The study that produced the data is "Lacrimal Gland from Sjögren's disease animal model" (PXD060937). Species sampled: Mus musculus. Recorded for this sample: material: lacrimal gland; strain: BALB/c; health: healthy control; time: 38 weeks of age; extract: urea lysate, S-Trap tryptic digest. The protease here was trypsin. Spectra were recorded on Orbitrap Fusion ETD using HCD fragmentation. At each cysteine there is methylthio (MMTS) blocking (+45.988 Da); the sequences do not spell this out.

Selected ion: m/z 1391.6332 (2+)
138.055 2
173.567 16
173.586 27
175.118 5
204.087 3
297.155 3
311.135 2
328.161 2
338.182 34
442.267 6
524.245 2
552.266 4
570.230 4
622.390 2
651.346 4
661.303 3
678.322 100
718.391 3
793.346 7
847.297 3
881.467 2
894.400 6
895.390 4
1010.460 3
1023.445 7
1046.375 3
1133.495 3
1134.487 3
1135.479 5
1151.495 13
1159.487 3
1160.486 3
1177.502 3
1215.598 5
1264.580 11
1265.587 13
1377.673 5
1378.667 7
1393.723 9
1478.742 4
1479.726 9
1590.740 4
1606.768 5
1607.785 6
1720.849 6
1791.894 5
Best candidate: GNLGMNCQQALQTLIQETDPGADYR
Estimated probability: 0.99
Molecular formula: C114H184N34O41S3
Share of listed intensity explained: 64%
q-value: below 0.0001
Protein: Golgi apparatus protein 1 (Glg1, Q61543)
Residues: 470-494
Order taken from the database: G1-L11, Q12-T13, P20-G21, A22-D23
Peak annotations:
y1: 175.118
internal QQA: 328.161
y2: 338.182
y4: 524.245
b6-NH3: 570.230
y6-NH3: 661.303
y6: 678.322
y7: 793.346
b8-NH3: 847.297
y8: 894.400
y9: 1023.445
b10-NH3: 1046.375
y10-H2O: 1133.495
y10-NH3: 1134.487
y10: 1151.495
b11-NH3: 1159.487
b11-NH3 13C: 1160.486
y11: 1264.580
y11 13C: 1265.587
y12: 1377.673
y12 13C: 1378.667
y14: 1606.768